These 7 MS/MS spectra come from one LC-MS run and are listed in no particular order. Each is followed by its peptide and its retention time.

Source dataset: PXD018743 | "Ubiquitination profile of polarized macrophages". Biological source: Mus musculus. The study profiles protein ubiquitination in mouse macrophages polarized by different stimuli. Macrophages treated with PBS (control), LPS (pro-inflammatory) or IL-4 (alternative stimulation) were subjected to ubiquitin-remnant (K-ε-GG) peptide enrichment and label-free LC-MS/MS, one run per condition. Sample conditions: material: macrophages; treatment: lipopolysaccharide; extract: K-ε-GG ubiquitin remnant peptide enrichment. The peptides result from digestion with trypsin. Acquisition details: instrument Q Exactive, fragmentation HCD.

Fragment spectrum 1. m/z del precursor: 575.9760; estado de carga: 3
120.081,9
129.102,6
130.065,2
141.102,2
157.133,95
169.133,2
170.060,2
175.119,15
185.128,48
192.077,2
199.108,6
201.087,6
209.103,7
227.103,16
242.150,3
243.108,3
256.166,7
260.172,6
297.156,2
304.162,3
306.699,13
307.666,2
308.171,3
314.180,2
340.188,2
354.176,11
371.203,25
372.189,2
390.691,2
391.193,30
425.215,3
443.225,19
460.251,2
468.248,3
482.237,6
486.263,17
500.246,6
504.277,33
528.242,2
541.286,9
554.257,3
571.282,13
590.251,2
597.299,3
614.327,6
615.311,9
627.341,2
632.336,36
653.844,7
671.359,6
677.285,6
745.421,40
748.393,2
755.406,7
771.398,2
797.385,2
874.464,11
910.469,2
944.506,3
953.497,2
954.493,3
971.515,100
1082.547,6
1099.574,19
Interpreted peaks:
157.133 a2+
175.119 y1+
185.128 b2+
199.108 PE-CO internal
201.087 AE internal
227.103 PE internal
242.150 LQ internal
256.166 b3+
304.162 y2+
307.666 y5-H2O++
314.180 b5++
340.188 PEL internal
354.176 EK(gg)-H2O internal
371.203 K(gg)Q internal
372.189 EK(gg) internal
391.193 y3+
425.215 AEK(gg)-H2O internal
443.225 AEK(gg) internal
468.248 QPEL internal
482.237 EK(gg)Q-H2O internal
486.263 y8++
500.246 EK(gg)Q internal
504.277 y4+
541.286 y9-H2O++
571.282 AEK(gg)Q internal
597.299 EK(gg)QP internal
614.327 y5-H2O+
615.311 y5-NH3+
627.341 b5+
632.336 y5+
671.359 y10++
745.421 y6+
755.406 b6+
771.398 y12++
874.464 y7+
953.497 y8-H2O+
954.493 y8-NH3+
971.515 y8+
1082.547 y9-NH3+
1099.574 y9+
Leading candidate: ALAEK(gg)QPELQISER
ID confidence: 0.99
RT: 42.6 min

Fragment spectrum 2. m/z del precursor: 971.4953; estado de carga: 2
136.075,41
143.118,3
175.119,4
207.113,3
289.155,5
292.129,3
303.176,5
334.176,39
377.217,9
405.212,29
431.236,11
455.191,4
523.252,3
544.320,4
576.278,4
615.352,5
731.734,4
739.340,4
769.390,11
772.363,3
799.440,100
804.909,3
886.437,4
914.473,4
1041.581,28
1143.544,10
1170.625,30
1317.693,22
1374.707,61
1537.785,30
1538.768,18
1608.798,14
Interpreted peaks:
136.075 Y immonium
143.118 a2+
175.119 y1+
292.129 AYG internal
303.176 y2+
334.176 b3+
377.217 a4+
405.212 b4+
431.236 y3+
455.191 YAYG internal
544.320 y4+
576.278 GFEK(gg) internal
615.352 y5+
769.390 y12++
772.363 b7+
799.440 y7+
804.909 y13++
886.437 y14++
1041.581 y8+
1143.544 b9+
1170.625 y9+
1317.693 y10+
1374.707 y11+
1537.785 y12+
1608.798 y13+
Leading candidate: GIYAYGFEK(gg)PSAIQQR
ID confidence: 0.99
RT: 53.1 min

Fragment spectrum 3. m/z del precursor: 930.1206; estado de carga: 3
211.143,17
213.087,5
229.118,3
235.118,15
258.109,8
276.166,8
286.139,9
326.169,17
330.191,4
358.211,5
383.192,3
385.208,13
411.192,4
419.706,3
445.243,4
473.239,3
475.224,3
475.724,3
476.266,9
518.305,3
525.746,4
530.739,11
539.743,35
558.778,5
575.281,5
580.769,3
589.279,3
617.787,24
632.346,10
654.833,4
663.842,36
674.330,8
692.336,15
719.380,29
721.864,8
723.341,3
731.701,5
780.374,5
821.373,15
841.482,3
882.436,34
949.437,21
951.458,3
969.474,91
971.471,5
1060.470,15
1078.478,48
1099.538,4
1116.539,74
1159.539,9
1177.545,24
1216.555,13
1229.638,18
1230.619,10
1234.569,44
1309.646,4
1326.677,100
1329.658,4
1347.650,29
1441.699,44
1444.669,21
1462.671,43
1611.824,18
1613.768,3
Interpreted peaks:
211.143 PL internal
213.087 DP internal
229.118 EV internal
235.118 b2+
258.109 EQ internal
276.166 y2+
286.139 EVG internal
326.169 IDP internal
330.191 b3-H2O+
358.211 PLF internal
383.192 GIDP internal
385.208 VGID internal
411.192 b7++
445.243 PLFS internal
473.239 DPLF internal
475.224 b8++
476.266 b4+
518.305 y3+
530.739 b9-H2O++
539.743 b9++
558.778 y8++
580.769 b10-NH3++
589.279 b10++
617.787 b11++
632.346 y4+
654.833 y10-H2O++
663.842 y10++
674.330 b12++
692.336 b6+
719.380 y5+
780.374 b14++
821.373 b7+
882.436 y6+
949.437 b8+
951.458 y7-H2O+
969.474 y7+
1060.470 b9-H2O+
1078.478 b9+
1116.539 y8+
1159.539 b10-H2O+
1177.545 b10+
1216.555 b11-H2O+
1229.638 y9+
1234.569 b11+
1309.646 y10-NH3+
1326.677 y10+
1347.650 b12+
1441.699 y11+
1444.669 b13-H2O+
1462.671 b13+
1611.824 y13+
Leading candidate: HPLQSEEQEVGIDPLFSYSNK(gg)TR
ID confidence: 0.99
RT: 58.0 min

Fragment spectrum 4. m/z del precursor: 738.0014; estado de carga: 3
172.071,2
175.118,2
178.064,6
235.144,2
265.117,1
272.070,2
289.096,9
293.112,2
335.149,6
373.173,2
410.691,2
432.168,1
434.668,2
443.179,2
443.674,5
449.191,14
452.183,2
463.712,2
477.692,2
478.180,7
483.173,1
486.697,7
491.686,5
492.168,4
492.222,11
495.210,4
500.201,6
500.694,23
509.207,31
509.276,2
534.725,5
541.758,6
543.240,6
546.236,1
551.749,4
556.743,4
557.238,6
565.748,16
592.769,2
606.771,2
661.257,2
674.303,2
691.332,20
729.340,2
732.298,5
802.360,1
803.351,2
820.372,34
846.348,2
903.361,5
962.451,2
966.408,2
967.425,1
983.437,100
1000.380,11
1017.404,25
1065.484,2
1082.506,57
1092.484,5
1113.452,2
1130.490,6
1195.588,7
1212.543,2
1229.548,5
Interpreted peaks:
172.071 NG internal
175.118 y1+
265.117 YE-CO internal
272.070 b2-NH3+
289.096 b2+
293.112 YE internal
335.149 y2+
373.173 KED internal
410.691 y5++
432.168 y3-NH3+
443.179 b8-H2O++
443.674 b8-NH3++
449.191 y3+
452.183 b8++
492.222 y6++
500.201 b9-H2O++
500.694 b9-NH3++
509.207 b9++
541.758 y7++
546.236 b4+
556.743 b10-H2O++
557.238 b10-NH3++
565.748 b10++
606.771 b11-NH3++
661.257 b5+
674.303 y4-NH3+
691.332 y4+
732.298 b6+
802.360 y5-H2O+
803.351 y5-NH3+
820.372 y5+
846.348 b7+
903.361 b8+
962.451 y15++
966.408 y6-NH3+
983.437 y6+
1000.380 b9-NH3+
1017.404 b9+
1065.484 y7-NH3+
1082.506 y7+
1113.452 b10-NH3+
1130.490 b10+
1195.588 y8+
1229.548 b11+
Leading candidate: C(cam)QKEDANGNIVYEK(gg)NC(cam)R
ID confidence: 0.99
RT: 27.9 min

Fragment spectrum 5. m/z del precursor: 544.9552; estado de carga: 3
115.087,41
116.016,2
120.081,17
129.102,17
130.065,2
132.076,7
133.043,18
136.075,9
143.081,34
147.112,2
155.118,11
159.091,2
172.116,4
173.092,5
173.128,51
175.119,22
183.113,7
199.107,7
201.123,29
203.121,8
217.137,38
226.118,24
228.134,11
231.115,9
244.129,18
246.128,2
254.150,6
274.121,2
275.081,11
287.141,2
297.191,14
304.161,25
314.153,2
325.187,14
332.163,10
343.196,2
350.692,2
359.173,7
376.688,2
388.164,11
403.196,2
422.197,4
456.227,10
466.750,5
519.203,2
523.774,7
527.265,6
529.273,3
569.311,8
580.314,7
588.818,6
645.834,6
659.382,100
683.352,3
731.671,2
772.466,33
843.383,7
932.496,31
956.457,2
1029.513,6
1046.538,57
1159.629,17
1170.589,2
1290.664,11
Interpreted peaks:
115.087 a2+
133.043 C(cam) immonium
143.081 b2+
173.092 AT internal
173.128 TV-CO internal
175.119 y1+
183.113 TV-H2O internal
201.123 TV internal
203.121 VM-CO internal
226.118 b3-H2O+
228.134 IN internal
231.115 VM internal
244.129 b3+
246.128 C(cam)L-CO internal
274.121 C(cam)L internal
275.081 NC(cam) internal
304.161 y2+
314.153 TVM-H2O internal
325.187 b4-H2O+
332.163 TVM internal
343.196 b4+
359.173 MIN internal
388.164 INC(cam) internal
456.227 b5-H2O+
466.750 y6++
519.203 MINC(cam) internal
523.774 y7++
529.273 y3-NH3+
569.311 b6-H2O+
580.314 y8++
645.834 y9++
659.382 y4+
683.352 b7-H2O+
772.466 y5+
843.383 b8-H2O+
932.496 y6+
1029.513 y7-NH3+
1046.538 y7+
1159.629 y8+
1290.664 y9+
Leading candidate: AATVMINC(cam)LLK(gg)ER
ID confidence: 0.99
RT: 59.6 min

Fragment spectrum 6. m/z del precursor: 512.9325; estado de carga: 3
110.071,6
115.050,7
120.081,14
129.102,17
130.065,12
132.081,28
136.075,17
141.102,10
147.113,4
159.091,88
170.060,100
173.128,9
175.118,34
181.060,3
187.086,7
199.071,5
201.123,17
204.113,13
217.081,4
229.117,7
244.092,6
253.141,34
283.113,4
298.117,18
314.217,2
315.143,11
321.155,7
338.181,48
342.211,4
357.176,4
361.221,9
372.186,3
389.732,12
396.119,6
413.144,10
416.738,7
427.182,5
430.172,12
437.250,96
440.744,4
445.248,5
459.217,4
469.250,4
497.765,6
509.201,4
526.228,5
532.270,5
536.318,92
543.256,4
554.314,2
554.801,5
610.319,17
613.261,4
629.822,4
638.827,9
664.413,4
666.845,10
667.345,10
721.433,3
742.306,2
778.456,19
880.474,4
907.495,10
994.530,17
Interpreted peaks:
136.075 Y immonium
159.091 W immonium
173.128 LS-CO internal
175.118 y1+
199.071 SE-H2O internal
201.123 LS internal
217.081 SE internal
229.117 DL internal
244.092 QD internal
298.117 b2-NH3+
314.217 K(gg)V-CO internal
315.143 b2+
321.155 y2-NH3+
338.181 y2+
342.211 K(gg)V internal
357.176 QDL internal
372.186 EK(gg) internal
389.732 y5++
413.144 b3-NH3+
430.172 b3+
437.250 y3+
445.248 y6-H2O++
459.217 SEK(gg) internal
497.765 y7++
526.228 b4-NH3+
536.318 y4+
543.256 b4+
554.314 y8++
613.261 b5-NH3+
666.845 y10-H2O++
667.345 y10-NH3++
742.306 b6-NH3+
778.456 y5+
907.495 y6+
994.530 y7+
Leading candidate: WQDLSEK(gg)VVYR
ID confidence: 0.99
RT: 49.5 min

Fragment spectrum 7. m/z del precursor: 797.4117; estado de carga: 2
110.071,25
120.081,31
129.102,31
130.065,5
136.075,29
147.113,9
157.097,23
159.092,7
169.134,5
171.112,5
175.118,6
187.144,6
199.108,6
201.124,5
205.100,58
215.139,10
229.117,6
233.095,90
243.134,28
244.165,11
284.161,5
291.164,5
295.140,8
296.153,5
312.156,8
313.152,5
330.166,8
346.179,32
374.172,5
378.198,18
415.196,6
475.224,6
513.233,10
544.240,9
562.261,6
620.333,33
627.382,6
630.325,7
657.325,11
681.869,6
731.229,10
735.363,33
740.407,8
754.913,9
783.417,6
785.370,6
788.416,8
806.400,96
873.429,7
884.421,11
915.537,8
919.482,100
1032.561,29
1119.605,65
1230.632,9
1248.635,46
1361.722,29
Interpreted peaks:
129.102 y1-H2O+
147.113 y1+
201.124 SL internal
205.100 a2+
215.139 LE-CO internal
233.095 b2+
243.134 LE internal
291.164 y3+
312.156 LES-H2O internal
330.166 LES internal
346.179 b3+
374.172 MLE internal
378.198 y4+
475.224 b4+
544.240 b5-H2O+
562.261 b5+
620.333 y5+
657.325 b6-H2O+
735.363 y6+
788.416 b7+
806.400 y7+
919.482 y8+
1032.561 y9+
1119.605 y10+
1230.632 y11-H2O+
1248.635 y11+
1361.722 y12+
Leading candidate: TMLESLIADK(gg)SGSK
ID confidence: 0.99
RT: 59.4 min